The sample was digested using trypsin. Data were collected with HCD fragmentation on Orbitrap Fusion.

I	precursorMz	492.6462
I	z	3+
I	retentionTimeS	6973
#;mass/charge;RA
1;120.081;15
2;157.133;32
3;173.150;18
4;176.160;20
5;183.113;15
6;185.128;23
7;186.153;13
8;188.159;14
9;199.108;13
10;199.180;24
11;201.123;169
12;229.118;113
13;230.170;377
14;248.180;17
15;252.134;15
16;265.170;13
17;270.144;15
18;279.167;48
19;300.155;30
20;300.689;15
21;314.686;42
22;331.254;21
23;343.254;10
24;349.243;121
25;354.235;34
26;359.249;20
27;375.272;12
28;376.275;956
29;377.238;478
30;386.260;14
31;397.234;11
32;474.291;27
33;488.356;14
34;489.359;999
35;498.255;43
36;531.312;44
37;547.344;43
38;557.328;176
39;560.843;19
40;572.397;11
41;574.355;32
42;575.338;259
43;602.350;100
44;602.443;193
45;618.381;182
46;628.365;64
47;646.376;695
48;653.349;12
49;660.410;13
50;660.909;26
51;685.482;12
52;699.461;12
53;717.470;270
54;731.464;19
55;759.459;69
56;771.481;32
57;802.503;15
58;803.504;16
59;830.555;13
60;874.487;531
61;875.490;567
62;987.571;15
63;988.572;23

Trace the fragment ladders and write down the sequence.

At charge 3+, a precursor m/z of 492.6462 gives a neutral mass of 1474.917 Da.

y ions in order from the C-terminus, measured from water plus a proton (19.018):
y1 376.275: +357.257 = K(+229.16)
y2 489.359: +113.084 = L/I
y3 602.443: +113.084 = L/I
y4 717.470: +115.027 = D
y5 830.555: +113.085 = L/I
The gap from the last y ion to the whole peptide (MH+) is 645.37, which corresponds to a gap, left open

Take a proton (1.007) as the start and read the b series from the N-terminus:
b1 377.238: +376.231 = F with the terminal +229.16
b2 474.291: +97.053 = P
b3 575.338: +101.047 = T
b4 646.376: +71.038 = A
b5 759.459: +113.083 = L/I
b6 874.487: +115.028 = D
b7 987.571: +113.084 = L/I
Subtracting water and the last b ion from MH+: 470.34 = tentatively K(+229.16) + L/I, order unknown

The peptide in the match is (tmt)-FPTAIDILK(tmt), at 1474.916 Da by calculation. The masses do not tell L from I, so that choice is not read from the ladders.

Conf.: 99%
Assignments:
120.081 imm F
157.133 internal AI-CO
185.128 internal AI
199.108 internal PT
201.123 internal ID-CO
229.118 internal ID
230.170 whole tag
252.134 internal PTA-H2O
270.144 internal PTA
300.155 internal AID
349.243 a1
359.249 y1-NH3
376.275 y1
377.238 b1
474.291 b2
489.359 y2
498.255 internal PTAID
547.344 a3
557.328 b3-H2O
575.338 b3
602.443 y3
618.381 a4
628.365 b4-H2O
646.376 b4
699.461 y4-H2O
717.470 y4
731.464 a5
759.459 b5
830.555 y5
874.487 b6
875.490 b6 isotope
987.571 b7